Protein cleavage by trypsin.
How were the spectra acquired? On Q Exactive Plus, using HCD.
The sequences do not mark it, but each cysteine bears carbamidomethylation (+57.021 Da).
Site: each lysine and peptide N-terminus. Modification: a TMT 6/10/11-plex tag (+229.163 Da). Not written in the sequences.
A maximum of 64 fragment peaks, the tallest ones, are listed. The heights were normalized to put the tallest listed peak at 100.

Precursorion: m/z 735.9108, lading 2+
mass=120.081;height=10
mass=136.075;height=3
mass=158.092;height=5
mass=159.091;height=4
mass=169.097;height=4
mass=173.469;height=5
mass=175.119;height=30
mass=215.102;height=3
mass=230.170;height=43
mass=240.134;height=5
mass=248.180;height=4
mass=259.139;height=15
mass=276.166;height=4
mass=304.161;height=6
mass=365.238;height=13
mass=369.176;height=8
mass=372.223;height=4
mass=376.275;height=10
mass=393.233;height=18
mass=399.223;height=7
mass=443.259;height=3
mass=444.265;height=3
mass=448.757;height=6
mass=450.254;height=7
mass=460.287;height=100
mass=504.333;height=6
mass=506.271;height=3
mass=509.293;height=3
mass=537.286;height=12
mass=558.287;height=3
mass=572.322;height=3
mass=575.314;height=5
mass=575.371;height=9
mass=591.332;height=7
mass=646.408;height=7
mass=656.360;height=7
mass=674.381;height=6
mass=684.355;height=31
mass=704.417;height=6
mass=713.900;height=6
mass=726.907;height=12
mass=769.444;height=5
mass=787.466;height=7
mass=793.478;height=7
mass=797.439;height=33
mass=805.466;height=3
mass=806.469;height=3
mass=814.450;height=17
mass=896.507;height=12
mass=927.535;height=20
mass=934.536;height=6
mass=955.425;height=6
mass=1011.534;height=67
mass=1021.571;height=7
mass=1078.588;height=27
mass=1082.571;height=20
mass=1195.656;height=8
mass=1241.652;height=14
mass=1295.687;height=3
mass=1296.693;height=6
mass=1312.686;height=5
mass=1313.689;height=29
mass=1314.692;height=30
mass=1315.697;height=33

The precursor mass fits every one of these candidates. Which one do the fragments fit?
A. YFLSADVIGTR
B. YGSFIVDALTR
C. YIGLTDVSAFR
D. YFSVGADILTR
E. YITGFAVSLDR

(B)
Matched ions (b and y): 6 for A, 19 for B, 4 for C, 7 for D and 4 for E.

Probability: 99%
Explained peaks: F immonium = 120.081, Y immonium = 136.075, y1-NH3 = 158.092, y1 = 175.119, int(VD) = 215.102, intact tag = 230.170, y2-NH3 = 259.139, y2 = 276.166, a1 = 365.238, y3-NH3 = 372.223, b1 = 393.233, int(IVDA) = 399.223, y4-NH3 = 443.259, b2 = 450.254, y4 = 460.287, a3 = 509.293, b3 = 537.286, y5-NH3 = 558.287, y5 = 575.314, a4 = 656.360, y6 = 674.381, b4 = 684.355, precursor-H2O 2+ = 726.907, a5 = 769.444, y7 = 787.466, b5 = 797.439, b6 = 896.507, y8 = 934.536, b7 = 1011.534, y9 = 1021.571, y10 = 1078.588, b8 = 1082.571, b9 = 1195.656, b10 = 1296.693